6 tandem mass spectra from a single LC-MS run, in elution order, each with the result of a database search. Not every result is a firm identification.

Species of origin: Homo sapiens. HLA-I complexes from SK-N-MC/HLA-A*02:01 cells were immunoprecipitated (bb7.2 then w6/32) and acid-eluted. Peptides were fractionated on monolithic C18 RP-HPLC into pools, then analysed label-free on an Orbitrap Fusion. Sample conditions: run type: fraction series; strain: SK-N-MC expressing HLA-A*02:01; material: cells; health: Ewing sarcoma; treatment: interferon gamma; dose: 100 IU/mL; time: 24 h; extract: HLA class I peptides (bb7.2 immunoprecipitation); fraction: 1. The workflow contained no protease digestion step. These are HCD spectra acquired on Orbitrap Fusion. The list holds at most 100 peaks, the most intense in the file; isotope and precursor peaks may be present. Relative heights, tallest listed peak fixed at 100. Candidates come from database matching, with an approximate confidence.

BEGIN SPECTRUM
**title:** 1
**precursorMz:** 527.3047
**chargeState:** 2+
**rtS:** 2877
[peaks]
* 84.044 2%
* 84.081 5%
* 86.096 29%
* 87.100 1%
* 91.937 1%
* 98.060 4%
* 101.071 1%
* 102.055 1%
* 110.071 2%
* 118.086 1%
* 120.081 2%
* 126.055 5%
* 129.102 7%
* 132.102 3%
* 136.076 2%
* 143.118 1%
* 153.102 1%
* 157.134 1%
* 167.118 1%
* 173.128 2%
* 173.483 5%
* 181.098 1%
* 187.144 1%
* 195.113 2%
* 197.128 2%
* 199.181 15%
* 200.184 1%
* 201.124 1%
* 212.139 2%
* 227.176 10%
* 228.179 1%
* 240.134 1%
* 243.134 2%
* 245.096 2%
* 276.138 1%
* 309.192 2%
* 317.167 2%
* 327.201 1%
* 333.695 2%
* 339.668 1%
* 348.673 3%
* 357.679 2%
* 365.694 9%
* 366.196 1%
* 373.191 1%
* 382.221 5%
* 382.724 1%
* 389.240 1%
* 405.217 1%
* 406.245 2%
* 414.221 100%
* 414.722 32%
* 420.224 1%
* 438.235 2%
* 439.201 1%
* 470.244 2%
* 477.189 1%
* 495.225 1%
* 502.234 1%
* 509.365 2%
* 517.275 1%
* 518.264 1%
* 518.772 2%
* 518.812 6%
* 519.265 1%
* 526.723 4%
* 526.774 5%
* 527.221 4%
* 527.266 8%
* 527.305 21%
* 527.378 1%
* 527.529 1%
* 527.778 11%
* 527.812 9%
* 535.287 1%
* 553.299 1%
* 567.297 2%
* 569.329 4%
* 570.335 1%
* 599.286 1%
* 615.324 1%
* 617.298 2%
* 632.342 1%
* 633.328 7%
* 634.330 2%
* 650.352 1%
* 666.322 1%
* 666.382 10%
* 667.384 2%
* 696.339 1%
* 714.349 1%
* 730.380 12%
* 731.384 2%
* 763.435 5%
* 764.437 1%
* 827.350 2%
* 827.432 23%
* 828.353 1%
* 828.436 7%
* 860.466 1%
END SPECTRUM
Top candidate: no peptide assigned

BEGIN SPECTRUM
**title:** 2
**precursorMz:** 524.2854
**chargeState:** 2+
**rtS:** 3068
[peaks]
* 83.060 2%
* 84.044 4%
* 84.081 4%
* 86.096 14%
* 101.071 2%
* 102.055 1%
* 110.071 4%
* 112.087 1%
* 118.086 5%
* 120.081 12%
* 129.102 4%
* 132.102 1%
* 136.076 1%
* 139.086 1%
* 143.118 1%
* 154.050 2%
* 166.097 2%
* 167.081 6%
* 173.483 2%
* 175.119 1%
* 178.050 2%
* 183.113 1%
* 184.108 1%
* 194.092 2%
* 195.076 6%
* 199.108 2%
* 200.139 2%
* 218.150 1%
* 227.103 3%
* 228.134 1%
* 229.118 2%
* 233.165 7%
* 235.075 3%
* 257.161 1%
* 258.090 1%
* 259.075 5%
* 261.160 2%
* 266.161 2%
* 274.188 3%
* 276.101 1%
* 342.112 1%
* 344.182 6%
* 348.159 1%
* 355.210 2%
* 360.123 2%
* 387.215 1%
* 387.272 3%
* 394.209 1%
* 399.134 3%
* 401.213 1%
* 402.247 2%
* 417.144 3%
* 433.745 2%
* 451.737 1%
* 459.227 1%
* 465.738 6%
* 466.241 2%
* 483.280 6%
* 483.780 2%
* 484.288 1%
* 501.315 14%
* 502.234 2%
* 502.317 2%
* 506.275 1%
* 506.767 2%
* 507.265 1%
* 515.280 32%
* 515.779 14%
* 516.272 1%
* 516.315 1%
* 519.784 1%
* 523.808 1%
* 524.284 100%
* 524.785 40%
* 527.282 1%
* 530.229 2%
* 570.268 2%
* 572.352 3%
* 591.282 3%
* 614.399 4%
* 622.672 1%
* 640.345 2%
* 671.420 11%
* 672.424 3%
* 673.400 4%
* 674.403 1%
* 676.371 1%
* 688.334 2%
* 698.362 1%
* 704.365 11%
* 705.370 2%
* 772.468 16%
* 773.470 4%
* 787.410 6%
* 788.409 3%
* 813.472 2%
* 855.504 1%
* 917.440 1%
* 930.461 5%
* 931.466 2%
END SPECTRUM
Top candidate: QM[Oxidation]TGINLRV
Estimated confidence: secure
Precursor mass error: +1.9 ppm | Intensity explained: 61% | Residues the ladder does not order: Q1-M2
Marked peaks: p^2 524.284, p^2 M+1 524.785, p-H2O^2 515.280, y7 772.468, y4 501.315, Imm-L/I 86.096, p-H2O^2 M+1 515.779, y6 671.420, b2-NH3 259.075, y1 118.086, y7 M+1 773.470, Imm-Q-NH3 84.044, y5 614.399, y2 274.188, y3 387.272, b4-NH3 417.144, y6 M+1 672.424, b5-NH3 530.229, y4 M+1 502.317, a1 101.071, b3-NH3 360.123, internal-IN-CO 200.139, internal-IN 228.134, b2 276.101, y2-NH3 257.161, b2-H2O 258.090, y8-CH4SO 855.504, Imm-R-NH3 112.087

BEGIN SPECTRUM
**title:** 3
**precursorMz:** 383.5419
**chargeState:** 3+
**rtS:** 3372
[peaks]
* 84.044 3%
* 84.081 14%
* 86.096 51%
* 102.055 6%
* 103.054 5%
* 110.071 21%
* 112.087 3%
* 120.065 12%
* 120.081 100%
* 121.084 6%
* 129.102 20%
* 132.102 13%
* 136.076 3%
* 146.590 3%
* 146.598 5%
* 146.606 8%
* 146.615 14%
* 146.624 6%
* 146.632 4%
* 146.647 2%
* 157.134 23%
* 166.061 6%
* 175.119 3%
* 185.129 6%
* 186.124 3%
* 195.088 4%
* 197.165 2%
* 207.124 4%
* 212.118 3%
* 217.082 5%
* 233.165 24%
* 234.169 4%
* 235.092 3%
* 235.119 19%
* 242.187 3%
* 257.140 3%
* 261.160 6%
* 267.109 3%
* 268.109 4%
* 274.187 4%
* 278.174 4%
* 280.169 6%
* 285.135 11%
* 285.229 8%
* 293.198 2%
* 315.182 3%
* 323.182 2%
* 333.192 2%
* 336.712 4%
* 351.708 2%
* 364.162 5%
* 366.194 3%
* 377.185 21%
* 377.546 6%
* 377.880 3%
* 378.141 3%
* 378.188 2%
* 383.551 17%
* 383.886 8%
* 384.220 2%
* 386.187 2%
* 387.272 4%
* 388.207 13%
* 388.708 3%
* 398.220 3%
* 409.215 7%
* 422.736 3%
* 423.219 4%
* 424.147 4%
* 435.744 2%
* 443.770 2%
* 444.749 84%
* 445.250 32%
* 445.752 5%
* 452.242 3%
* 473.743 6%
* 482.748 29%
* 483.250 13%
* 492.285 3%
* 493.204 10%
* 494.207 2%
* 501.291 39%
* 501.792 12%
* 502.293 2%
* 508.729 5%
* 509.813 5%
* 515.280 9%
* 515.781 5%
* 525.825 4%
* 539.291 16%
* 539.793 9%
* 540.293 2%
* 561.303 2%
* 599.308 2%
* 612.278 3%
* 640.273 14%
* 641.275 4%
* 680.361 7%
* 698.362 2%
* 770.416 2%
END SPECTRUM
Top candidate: ALFHGKFIDT
Estimated confidence: probable
Precursor mass error: +1.1 ppm | Intensity explained: 39% | Residues the ladder does not order: G5-I8
Marked peaks: Imm-F 120.081, Imm-L/I 86.096, y8^2 482.748, a2 157.134, Imm-H 110.071, y9^2 539.291, Imm-K-NH3 84.081, y8^2 M+1 483.250, y1 120.065, b9^2 515.280, y9^2 M+1 539.793, y7^2 409.215, y6 680.361, Imm-F M+1 121.084, y8-H2O^2 473.743, y1-H2O 102.055, b2 185.129, y2-H2O 217.082, b9^2 M+1 515.781, y2 235.092, internal-LFH 398.220, internal-GKF 333.192, y9^2 M+2 540.293, internal-HGK 323.182

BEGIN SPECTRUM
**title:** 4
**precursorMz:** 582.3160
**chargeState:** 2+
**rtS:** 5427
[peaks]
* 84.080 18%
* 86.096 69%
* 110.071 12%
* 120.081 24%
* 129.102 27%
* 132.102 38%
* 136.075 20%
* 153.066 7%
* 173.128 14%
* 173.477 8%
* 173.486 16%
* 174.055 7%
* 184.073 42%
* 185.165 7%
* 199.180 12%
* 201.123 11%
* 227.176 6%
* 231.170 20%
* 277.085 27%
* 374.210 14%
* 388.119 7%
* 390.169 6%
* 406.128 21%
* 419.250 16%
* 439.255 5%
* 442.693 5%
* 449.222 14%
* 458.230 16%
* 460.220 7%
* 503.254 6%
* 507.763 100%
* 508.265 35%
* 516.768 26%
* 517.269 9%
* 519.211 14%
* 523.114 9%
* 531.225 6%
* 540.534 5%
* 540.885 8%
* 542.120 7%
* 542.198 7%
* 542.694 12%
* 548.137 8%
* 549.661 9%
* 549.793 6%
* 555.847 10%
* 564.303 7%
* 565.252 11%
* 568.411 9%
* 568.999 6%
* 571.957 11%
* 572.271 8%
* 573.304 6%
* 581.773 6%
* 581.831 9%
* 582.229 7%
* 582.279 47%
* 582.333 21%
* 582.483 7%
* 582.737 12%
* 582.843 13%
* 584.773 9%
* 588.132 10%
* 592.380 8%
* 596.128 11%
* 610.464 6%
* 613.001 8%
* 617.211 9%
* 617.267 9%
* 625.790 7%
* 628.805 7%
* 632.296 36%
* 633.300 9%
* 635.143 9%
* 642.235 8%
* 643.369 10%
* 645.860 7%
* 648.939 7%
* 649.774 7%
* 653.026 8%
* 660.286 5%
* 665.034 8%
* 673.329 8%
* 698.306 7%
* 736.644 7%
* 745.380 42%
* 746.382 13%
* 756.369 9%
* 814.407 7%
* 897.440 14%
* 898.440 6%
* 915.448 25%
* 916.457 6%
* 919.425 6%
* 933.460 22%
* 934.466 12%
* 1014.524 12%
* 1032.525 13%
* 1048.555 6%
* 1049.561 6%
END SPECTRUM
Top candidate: LLM[Oxidation]EEISTVL
Estimated confidence: secure
Precursor mass error: +1.6 ppm | Intensity explained: 33% | Residues the ladder does not order: S7-T8
Marked peaks: Imm-L/I 86.096, b6 745.380, y1 132.102, b5 632.296, b8-H2O 915.448, b8 933.460, internal-M[Oxidation]EE 406.128, y2 231.170, y4 419.250, internal-LM[Oxidation]EE 519.211, b3 374.210, b6 M+1 746.382, b9 1032.525, a2 199.180, b9-H2O 1014.524, b8 M+1 934.466, y6-H2O 643.369, b5 M+1 633.300, b7-H2O 814.407, internal-M[Oxidation]EE-H2O 388.119, b4 503.254, p-H2O^2 573.304, b8-H2O M+1 916.457, b2 227.176, internal-LM[Oxidation]E 390.169, b4-CH4SO 439.255

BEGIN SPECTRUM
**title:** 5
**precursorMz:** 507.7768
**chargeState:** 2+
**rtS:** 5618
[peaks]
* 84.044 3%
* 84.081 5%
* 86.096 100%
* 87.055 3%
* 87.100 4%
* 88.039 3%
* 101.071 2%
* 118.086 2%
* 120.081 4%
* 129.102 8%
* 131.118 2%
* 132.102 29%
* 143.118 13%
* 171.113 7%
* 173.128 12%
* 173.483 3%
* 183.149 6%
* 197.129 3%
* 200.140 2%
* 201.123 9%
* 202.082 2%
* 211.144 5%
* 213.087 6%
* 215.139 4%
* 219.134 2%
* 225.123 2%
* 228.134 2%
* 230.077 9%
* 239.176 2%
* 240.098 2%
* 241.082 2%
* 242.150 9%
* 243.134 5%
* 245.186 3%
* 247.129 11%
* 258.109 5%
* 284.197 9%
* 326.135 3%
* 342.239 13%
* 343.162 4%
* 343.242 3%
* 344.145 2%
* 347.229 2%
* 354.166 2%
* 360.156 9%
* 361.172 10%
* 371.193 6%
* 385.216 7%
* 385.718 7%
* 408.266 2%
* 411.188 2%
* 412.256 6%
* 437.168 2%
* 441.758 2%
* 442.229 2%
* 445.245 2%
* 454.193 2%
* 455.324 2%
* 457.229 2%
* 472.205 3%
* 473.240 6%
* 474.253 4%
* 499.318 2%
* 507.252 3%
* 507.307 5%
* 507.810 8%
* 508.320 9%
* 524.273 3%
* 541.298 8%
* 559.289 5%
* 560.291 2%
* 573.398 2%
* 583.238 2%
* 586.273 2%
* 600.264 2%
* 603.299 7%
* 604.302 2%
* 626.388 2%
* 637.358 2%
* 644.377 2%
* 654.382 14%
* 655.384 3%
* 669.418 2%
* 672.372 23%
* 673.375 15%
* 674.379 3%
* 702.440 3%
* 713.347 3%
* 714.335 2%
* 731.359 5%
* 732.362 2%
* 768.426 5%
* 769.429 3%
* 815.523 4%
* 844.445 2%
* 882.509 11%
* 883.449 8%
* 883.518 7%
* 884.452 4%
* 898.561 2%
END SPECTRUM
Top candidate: GLIQEINDL
Estimated confidence: secure
Precursor mass error: -0.3 ppm | Intensity explained: 57% | Residues the ladder does not order: G1-L2
Marked peaks: Imm-L/I 86.096, y1 132.102, b6 654.382, a2 143.118, y2 247.129, y3 361.172, b3 284.197, internal-ND 230.077, internal-IQ 242.150, b8 883.449, b5 541.298, y5 603.299, b2 171.113, b4 412.256, internal-IQE 371.193, y6 731.359, internal-EI 243.134, internal-QE 258.109, b7 768.426, y4 474.253, internal-EI-CO 215.139, b8 M+1 884.452, y3-H2O 343.162, Imm-L/I M+1 87.100, b6 M+1 655.384, internal-EIND 472.205, Imm-N 87.055, b5-NH3 524.273, y6-H2O 713.347, Imm-E-H2O 84.044, Imm-D 88.039, b7 M+1 769.429, a6 626.388, Imm-Q 101.071, internal-EI-H2O 225.123, y3-NH3 344.145, internal-IN 228.134, internal-QE-H2O 240.098, y6 M+1 732.362, internal-ND-CO 202.082, y4-NH3 457.229, y6-NH3 714.335, internal-IN-CO 200.140, b6-NH3 637.358, y5 M+1 604.302, y7 844.445, y5-NH3 586.273

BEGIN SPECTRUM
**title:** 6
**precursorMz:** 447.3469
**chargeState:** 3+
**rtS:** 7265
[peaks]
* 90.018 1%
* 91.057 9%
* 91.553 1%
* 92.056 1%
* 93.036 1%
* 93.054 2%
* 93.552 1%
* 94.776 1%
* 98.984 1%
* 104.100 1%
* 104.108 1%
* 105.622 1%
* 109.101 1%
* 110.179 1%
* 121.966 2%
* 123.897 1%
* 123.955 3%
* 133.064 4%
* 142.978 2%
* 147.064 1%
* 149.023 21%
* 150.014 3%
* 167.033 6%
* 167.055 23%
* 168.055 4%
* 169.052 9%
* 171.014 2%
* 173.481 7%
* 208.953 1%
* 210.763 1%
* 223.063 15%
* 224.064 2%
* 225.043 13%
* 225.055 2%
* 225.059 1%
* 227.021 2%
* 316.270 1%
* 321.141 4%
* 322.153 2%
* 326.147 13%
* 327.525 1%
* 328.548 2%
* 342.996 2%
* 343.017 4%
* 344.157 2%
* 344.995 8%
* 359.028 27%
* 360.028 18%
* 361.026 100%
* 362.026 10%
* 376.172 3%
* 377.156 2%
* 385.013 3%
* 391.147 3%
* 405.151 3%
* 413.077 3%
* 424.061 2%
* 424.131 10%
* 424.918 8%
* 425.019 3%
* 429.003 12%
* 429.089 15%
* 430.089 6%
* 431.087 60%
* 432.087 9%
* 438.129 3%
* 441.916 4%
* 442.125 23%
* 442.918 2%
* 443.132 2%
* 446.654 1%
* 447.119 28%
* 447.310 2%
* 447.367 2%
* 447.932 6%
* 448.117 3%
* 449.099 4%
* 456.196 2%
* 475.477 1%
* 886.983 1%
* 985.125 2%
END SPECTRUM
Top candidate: no confident match